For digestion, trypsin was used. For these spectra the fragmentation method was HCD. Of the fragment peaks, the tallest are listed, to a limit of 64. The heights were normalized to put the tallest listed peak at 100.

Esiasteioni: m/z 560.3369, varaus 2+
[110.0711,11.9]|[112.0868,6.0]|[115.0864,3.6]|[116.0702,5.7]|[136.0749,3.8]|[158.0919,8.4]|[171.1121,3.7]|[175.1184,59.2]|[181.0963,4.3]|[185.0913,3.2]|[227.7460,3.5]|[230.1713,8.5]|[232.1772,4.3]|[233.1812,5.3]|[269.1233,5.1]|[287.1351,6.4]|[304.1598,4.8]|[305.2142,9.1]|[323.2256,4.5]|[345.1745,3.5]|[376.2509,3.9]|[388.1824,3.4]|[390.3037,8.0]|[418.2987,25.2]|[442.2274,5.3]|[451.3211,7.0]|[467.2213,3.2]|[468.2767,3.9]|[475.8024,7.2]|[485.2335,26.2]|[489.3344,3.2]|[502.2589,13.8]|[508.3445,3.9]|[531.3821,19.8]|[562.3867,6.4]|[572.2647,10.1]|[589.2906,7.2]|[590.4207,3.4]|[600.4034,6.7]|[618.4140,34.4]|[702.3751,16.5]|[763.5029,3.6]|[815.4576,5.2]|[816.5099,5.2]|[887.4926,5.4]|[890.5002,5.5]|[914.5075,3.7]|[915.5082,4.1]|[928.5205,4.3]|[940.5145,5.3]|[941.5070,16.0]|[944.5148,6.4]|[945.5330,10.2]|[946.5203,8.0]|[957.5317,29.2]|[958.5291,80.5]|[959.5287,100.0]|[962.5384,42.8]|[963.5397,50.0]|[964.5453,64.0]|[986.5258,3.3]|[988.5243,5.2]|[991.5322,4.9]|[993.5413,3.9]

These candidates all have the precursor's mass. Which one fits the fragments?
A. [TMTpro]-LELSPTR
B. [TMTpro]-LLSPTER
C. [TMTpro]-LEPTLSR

B ([TMTpro]-LLSPTER). A count of matched b and y ions gives 3 for A, 9 for B and 3 for C.

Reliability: 95%
Peaks accounted for:
* 175.12 = y1
* 618.41 = b3
* 485.23 = y4-NH3
* 418.30 = b1
* 531.38 = b2
* 702.38 = y6
* 502.26 = y4
* 572.26 = y5-NH3
* 305.21 = cleaved tag
* 158.09 = y1-NH3
* 390.30 = a1
* 589.29 = y5
* 600.40 = b3-H2O
* 287.14 = y2-NH3
* 112.09 = immonium R-NH3
* 816.51 = b5
* 304.16 = y2
* 590.42 = a3
* 388.18 = y3-NH3